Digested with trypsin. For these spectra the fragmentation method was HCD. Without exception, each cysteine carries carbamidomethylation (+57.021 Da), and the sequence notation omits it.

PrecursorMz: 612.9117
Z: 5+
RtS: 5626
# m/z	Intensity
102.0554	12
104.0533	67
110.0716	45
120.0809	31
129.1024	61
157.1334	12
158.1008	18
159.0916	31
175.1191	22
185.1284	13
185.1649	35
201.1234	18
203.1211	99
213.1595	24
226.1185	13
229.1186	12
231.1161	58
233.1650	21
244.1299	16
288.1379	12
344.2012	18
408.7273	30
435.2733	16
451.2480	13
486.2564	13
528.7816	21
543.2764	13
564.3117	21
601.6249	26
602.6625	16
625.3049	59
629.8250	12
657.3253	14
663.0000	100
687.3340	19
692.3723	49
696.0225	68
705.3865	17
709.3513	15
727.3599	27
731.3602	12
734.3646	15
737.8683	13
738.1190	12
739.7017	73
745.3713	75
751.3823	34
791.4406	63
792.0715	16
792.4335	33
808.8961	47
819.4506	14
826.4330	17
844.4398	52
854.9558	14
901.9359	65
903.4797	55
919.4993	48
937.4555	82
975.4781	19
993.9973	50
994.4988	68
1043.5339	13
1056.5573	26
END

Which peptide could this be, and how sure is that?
{"LDKETTGVMVLAWDKDMAHQVQELFR": "almost certain, 99%"}

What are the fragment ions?
102.0554 [E immonium]; 104.0533 [M immonium]; 110.0716 [H immonium]; 120.0809 [F immonium]; 157.1334 [int LA-CO]; 159.0916 [W immonium]; 175.1191 [y1]; 185.1284 [int LA]; 185.1649 [int VL-CO]; 201.1234 [a2]; 203.1211 [int VM-CO]; 213.1595 [int VL]; 229.1186 [b2]; 231.1161 [int VM]; 244.1299 [int DK]; 288.1379 [int GVM]; 344.2012 [int MVL]; 435.2733 [y3]; 451.2480 [y7-H2O²⁺]; 486.2564 [b4]; 528.7816 [y8²⁺]; 564.3117 [y4]; 601.6249 [y14³⁺]; 625.3049 [y15³⁺]; 629.8250 [y10²⁺]; 663.0000 [y16³⁺]; 687.3340 [y11²⁺]; 692.3723 [y5]; 696.0225 [y17³⁺]; 727.3599 [b7-H2O]; 739.7017 [y18³⁺]; 745.3713 [b7]; 751.3823 [y12²⁺]; 791.4406 [y6]; 808.8961 [y13²⁺]; 826.4330 [b8-H2O]; 844.4398 [b8]; 919.4993 [y7]; 937.4555 [y15²⁺]; 975.4781 [b9]; 993.9973 [y16²⁺]; 994.4988 [y16²⁺ isotope]; 1043.5339 [y17²⁺]; 1056.5573 [y8]

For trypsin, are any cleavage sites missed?
Missed sites: 2, after K3 and K15.

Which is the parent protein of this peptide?
Pseudouridylate synthase RPUSD4, mitochondrial (RPUSD4, Q96CM3), residues 152 to 177.